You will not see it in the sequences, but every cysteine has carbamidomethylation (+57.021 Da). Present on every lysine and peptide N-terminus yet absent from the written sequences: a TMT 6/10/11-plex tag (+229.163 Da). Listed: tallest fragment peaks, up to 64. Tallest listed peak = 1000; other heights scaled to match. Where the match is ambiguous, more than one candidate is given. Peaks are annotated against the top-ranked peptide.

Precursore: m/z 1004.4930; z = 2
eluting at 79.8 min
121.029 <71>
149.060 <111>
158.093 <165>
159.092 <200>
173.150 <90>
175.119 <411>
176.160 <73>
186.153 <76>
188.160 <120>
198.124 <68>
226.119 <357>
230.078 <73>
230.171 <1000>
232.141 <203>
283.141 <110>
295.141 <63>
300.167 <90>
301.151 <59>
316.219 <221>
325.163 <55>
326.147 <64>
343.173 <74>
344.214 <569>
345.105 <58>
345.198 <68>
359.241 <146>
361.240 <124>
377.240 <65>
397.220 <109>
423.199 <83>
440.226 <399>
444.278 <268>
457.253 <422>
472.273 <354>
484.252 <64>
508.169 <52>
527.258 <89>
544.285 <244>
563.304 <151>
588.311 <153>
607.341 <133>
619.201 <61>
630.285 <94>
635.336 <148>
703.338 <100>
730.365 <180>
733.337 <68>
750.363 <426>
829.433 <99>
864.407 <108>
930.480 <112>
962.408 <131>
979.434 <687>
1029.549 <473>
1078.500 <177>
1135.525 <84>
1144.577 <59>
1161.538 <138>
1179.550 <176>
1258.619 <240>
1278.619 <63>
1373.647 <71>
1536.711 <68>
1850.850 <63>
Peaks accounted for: 158.09 y1-NH3, 159.09 imm W, 175.12 y1, 198.12 internal-PQ-CO, 226.12 internal-PQ, 230.08 internal-DN, 230.17 intact tag, 232.14 y2, 283.14 internal-PQG, 316.22 a1, 343.17 y3-NH3, 344.21 b1, 345.11 internal-DND, 440.23 y4-NH3, 444.28 a2, 457.25 y4, 472.27 b2, 508.17 internal-YDND, 527.26 y5-NH3, 544.29 y5, 607.34 a3, 635.34 b3, 730.37 y6, 733.34 b4-NH3, 750.36 b4, 829.43 y7, 864.41 b5, 930.48 y8, 962.41 b6-NH3, 979.43 b6, 1029.55 y9, 1078.50 b7, 1144.58 y10, 1161.54 b8-H2O, 1179.55 b8, 1258.62 y11, 1278.62 b9, 1373.65 y12, 1536.71 y13
Top hit: NQYDNDVTVWSPQGR
Chance of being right: 99%
Modifications: only the fixed ones
Theoretical neutral mass: 2006.9649 Da
Precursor mass error: +3.3 ppm
Matched intensity: 80%
Bonds covered: 13 of 14
Species: Mus musculus
Measured neutral mass: 2006.971 Da
Order taken from the database: P12-Q13

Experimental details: Sampled organism(s): Mus musculus. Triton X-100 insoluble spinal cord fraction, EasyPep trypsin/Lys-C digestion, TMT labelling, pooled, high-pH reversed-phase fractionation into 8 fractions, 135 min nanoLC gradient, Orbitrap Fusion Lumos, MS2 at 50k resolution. Recorded for this sample: material: spinal cord, Triton X-100 insoluble fraction; extract: 0.5% Triton X-100 insoluble fraction. The peptides result from digestion with trypsin. Acquired on Orbitrap Fusion Lumos.